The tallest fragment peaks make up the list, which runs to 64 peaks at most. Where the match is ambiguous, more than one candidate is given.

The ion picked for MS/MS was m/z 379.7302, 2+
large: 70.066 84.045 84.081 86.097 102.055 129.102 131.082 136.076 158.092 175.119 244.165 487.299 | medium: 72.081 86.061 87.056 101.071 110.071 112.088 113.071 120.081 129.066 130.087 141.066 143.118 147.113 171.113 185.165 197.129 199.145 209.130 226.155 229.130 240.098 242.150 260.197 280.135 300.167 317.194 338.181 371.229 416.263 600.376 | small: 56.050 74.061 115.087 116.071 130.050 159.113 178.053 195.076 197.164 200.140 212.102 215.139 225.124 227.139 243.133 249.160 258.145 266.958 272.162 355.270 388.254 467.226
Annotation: y1 +R = 175.12 | y3 +AA = 317.19 | y4 +V = 416.26 | y5 +A = 487.30 | y6 +L = 600.38 | b2 +[+57.0215]-TL = 272.16 | y1-17 = 158.09 | y2-17 = 229.13 | y3-17 = 300.17 | a1 = 131.08 | a2 = 244.17 | int. AV-28 = 143.12 | int. AV = 171.11 | int. AVA = 242.15 | imm. V = 72.08 | imm. T = 74.06 | imm. L/I = 86.10 | imm. R-17 = 112.09
Plausible peptides:
1. [+57.0215]-TLAVAAR (prob. 80%)
Precursor neutral mass: 757.446 Da

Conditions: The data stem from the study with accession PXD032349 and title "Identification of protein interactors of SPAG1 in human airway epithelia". organism=Homo sapiens. Proteins were cut into peptides with trypsin. MS instrument: Q Exactive HF | fragmentation: HCD.